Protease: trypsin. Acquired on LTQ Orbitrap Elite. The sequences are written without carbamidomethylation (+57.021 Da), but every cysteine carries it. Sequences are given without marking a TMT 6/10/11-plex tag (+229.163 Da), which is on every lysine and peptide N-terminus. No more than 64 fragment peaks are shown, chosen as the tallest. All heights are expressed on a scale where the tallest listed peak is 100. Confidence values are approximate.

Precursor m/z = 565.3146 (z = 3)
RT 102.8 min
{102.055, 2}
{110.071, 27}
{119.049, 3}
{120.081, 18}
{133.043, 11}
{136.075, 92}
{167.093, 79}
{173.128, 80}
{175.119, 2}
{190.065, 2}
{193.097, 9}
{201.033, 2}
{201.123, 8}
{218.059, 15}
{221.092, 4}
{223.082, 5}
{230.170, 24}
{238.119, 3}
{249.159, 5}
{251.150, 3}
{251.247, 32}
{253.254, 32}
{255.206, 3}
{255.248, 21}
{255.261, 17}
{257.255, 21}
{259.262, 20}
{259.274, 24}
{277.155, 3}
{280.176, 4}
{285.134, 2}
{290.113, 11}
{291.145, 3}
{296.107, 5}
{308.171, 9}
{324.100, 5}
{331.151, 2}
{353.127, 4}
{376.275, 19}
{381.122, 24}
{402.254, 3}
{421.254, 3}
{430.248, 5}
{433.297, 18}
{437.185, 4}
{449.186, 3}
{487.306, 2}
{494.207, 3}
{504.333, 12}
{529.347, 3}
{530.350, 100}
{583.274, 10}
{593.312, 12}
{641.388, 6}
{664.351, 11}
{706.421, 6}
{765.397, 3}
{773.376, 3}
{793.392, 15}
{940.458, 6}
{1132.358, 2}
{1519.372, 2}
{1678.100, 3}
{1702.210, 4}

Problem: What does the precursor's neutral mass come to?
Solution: 1692.922 Da, where the mass equals 3 times (m/z − 1.00728).

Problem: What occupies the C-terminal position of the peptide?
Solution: Residue: lysine (K).

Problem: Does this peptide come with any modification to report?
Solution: None.

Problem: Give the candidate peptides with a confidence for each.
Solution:
#1 AEYAEFLHQK | 99%

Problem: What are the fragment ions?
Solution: E immonium (102.055); H immonium (110.071); F immonium (120.081); Y immonium (136.075); intact tag (230.170); y1 (376.275); a2 (402.254); b2 (430.248); y2-NH3 (487.306); y2 (504.333); b3 (593.312); y3 (641.388); b4 (664.351); a5 (765.397); b5 (793.392); b6 (940.458)

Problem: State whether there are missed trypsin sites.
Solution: The peptide contains none.

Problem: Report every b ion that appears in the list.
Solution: b2, b3, b4, b5 and b6.

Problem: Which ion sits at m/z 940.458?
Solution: m/z 940.458 corresponds to b6, i.e. the first 6 residues (AEYAEF), charge 1+.